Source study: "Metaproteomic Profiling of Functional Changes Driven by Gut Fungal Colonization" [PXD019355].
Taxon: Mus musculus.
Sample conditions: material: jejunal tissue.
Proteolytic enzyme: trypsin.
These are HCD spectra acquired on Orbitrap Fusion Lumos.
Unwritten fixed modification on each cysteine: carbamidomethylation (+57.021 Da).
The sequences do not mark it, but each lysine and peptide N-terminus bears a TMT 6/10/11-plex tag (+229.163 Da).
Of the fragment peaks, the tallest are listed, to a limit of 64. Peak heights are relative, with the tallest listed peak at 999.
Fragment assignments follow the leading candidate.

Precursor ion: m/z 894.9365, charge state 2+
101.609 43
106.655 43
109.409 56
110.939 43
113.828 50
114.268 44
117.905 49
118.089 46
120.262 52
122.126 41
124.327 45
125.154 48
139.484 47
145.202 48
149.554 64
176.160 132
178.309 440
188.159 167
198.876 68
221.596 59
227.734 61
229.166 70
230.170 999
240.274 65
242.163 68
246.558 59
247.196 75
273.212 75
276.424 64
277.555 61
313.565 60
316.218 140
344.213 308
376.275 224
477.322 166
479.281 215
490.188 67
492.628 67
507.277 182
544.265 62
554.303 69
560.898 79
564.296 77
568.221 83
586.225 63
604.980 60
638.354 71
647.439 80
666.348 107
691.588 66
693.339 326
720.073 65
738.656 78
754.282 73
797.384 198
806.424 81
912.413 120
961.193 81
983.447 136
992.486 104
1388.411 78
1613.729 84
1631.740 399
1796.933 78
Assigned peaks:
m/z 376.275: y1
m/z 477.322: y2
m/z 797.384: y4
m/z 912.413: y5
m/z 983.447: y6
m/z 344.213: b1
m/z 507.277: b2
m/z 564.296: b3
m/z 693.339: b4
m/z 806.424: b5
m/z 992.486: b7
m/z 316.218: a1
m/z 479.281: a2
m/z 230.170: tag ion
Sequences that fit:
1) NYGELADCCTK, probability 99%
Modifications: only the fixed ones
Chemical formula: C69[13C]8H123N17[15N]2O25S2
Monoisotopic mass: 1787.8588 Da
Precursor error: -0.2 ppm
Backbone bonds with an ion: 9 of 10
Protein match: Albumin (Alb, P07724)
Residues: 107-117
Organism: Mus musculus
Specificity: one end was not made by the enzyme
Order taken from the database: none